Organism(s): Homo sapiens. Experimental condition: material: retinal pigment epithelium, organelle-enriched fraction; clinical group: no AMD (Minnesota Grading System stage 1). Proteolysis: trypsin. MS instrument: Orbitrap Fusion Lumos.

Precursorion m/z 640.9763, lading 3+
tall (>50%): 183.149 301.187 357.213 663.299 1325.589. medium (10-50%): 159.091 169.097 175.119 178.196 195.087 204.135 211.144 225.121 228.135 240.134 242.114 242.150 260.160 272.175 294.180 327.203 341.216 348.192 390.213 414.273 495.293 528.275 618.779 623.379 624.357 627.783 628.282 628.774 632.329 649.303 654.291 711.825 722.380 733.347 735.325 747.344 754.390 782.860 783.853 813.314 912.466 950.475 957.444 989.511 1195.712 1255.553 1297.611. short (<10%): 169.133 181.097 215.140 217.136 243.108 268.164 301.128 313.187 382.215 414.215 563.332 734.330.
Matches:
- WLNVHYHC(+57.02)SGAPAAPLQ - 0.99
Molecular formula: C87H125N25O23S
Monoisotopic mass: 1919.9101 Da
Precursor error: -1.6 ppm
Protein: Calcium/calmodulin-dependent protein kinase type II subunit gamma (CAMK2G, Q13555)
Location: 542-558
Measured neutral mass: 1919.907 Da
Peak annotations:
* 663.30 = b11^2
* 357.21 = y3
* 1325.59 = b11
* 240.13 = APA internal
* 747.34 = b13^2
* 782.86 = b14^2
* 159.09 = immonium W
* 260.16 = y2
* 272.18 = a2
* 628.28 = b10^2 M+1
* 627.78 = b10^2
* 711.83 = b12^2
* 327.20 = LNV internal
* 654.29 = b11-H2O^2
* 242.15 = y2-H2O
* 950.48 = b7
* 618.78 = b10-H2O^2
* 632.33 = b5-H2O
* 414.22 = b3